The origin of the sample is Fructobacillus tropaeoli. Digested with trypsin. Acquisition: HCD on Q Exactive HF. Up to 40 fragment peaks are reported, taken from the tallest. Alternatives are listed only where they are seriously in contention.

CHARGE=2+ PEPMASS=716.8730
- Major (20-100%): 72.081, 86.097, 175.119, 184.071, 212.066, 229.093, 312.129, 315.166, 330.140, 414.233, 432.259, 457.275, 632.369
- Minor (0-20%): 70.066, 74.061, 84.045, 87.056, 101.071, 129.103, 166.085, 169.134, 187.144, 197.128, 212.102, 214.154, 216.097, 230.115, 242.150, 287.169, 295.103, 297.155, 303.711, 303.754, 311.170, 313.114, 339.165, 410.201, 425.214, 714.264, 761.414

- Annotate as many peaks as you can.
  229.093 (b2), 312.129 (b3-H2O), 86.097 (imm. L/I), 330.140 (b3), 212.066 (b2-NH3), 175.119 (y1), 632.369 (y6), 432.259 (y4), 72.081 (imm. V), 425.214 (b4-H2O), 216.097 (internal-NT), 87.056 (a1), 74.061 (imm. T), 313.114 (b3-NH3), 761.414 (y7), 212.102 (internal-TQ-H2O), 101.071 (imm. Q), 84.045 (imm. E-H2O), 230.115 (internal-TQ)

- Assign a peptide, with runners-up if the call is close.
  NNTITQESLSAVR (prob. 99%)